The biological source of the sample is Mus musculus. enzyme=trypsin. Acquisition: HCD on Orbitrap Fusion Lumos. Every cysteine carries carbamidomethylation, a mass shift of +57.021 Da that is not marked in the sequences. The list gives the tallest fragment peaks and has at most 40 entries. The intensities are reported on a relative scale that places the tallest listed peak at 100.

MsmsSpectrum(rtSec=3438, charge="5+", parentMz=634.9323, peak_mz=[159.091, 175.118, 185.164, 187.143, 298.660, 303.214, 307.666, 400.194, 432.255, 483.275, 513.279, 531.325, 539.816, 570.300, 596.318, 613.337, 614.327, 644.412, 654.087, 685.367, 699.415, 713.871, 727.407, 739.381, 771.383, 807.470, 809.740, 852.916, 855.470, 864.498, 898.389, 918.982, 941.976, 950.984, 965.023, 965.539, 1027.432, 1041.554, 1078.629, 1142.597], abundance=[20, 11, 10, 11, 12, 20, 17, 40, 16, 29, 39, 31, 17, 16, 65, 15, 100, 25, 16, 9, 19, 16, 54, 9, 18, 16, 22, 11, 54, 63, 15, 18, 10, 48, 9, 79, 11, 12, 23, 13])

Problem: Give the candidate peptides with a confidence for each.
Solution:
1. RNEITLQWTKPVYDGGSM[+15.9949]ITGYIVEKR: 0.99

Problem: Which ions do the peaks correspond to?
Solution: 614.327 (b5) | 965.539 (y8) | 596.318 (b5-18) | 864.498 (y7) | 855.470 (b7) | 727.407 (b6) | 950.984 (y17(2+)) | 400.194 (b3) | 513.279 (b4) | 531.325 (y4) | 483.275 (y8(2+)) | 644.412 (y5) | 1078.629 (y9) | 303.214 (y2) | 159.091 (imm W) | 699.415 (a6) | 771.383 (y14(2+)) | 918.982 (y17-64(2+)) | 539.816 (y9(2+)) | 307.666 (b5(2+)) | 807.470 (y6) | 713.871 (y13(2+)) | 432.255 (y3) | 613.337 (y10(2+)) | 1142.597 (b9) | 298.660 (b5-18(2+)) | 1041.554 (b8) | 852.916 (y15(2+)) | 175.118 (y1) | 941.976 (y17-18(2+)) | 685.367 (y12(2+))

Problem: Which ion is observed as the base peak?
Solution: Assignment for m/z 614.327: b5, i.e. the first 5 residues (RNEIT), charge 1+.